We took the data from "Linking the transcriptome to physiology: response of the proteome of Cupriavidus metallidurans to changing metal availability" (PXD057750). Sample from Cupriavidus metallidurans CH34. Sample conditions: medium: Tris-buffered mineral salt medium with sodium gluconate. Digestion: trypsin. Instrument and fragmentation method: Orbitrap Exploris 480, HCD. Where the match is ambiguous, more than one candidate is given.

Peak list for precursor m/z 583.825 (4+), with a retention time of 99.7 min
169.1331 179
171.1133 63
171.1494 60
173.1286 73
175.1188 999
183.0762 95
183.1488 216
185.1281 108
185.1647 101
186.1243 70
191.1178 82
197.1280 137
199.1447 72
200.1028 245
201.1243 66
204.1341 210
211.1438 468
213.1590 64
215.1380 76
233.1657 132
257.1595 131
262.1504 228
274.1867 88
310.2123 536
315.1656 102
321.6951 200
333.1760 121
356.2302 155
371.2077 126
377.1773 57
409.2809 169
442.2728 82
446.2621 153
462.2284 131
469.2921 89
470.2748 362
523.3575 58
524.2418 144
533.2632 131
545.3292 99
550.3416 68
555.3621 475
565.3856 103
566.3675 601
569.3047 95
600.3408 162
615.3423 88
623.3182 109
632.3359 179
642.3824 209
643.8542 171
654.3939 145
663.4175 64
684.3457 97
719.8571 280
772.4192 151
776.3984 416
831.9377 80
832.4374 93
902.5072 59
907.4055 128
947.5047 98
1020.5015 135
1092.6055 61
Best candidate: VRDVIALS(-18.01)QQHGISGFPVLEGK (good, 85%)
Modifications: dehydration on S8; Chemical formula: C105H170N30O30; Calculated mass: 2331.2699 Da; Intensity explained: 26%; Source protein: Inosine-5'-monophosphate dehydrogenase (guaB, Q1LND2); Location: 105-126; Protein's organism: Cupriavidus metallidurans; Observed mass: 2331.271 Da; Residues whose order the peaks leave open: V1-D3, I5-A6, L7-Q10, I13-G15, G21-K22
Peak annotations:
169.1331 179 unassigned
171.1133 63 unassigned
171.1494 60 unassigned
173.1286 73 unassigned
175.1188 999 unassigned
183.0762 95 unassigned
183.1488 216 unassigned
185.1281 108 unassigned
185.1647 101 unassigned
186.1243 70 y2-H2O
191.1178 82 unassigned
197.1280 137 unassigned
199.1447 72 unassigned
200.1028 245 unassigned
201.1243 66 unassigned
204.1341 210 y2
211.1438 468 unassigned
213.1590 64 unassigned
215.1380 76 unassigned
233.1657 132 unassigned
257.1595 131 unassigned
262.1504 228 unassigned
274.1867 88 unassigned
310.2123 536 internal-PVL
315.1656 102 y3-H2O
321.6951 200 y6 2+
333.1760 121 y3
356.2302 155 unassigned
371.2077 126 b3
377.1773 57 unassigned
409.2809 169 unassigned
442.2728 82 unassigned
446.2621 153 y4
462.2284 131 unassigned
469.2921 89 unassigned
470.2748 362 b4
523.3575 58 unassigned
524.2418 144 unassigned
533.2632 131 unassigned
545.3292 99 y5
550.3416 68 unassigned
555.3621 475 unassigned
565.3856 103 unassigned
566.3675 601 unassigned
569.3047 95 unassigned
600.3408 162 unassigned
615.3423 88 b11 2+
623.3182 109 unassigned
632.3359 179 unassigned
642.3824 209 y6
643.8542 171 b12 2+
654.3939 145 b6
663.4175 64 unassigned
684.3457 97 unassigned
719.8571 280 unassigned
772.4192 151 b15 2+
776.3984 416 unassigned
831.9377 80 unassigned
832.4374 93 unassigned
902.5072 59 unassigned
907.4055 128 unassigned
947.5047 98 unassigned
1020.5015 135 unassigned
1092.6055 61 b10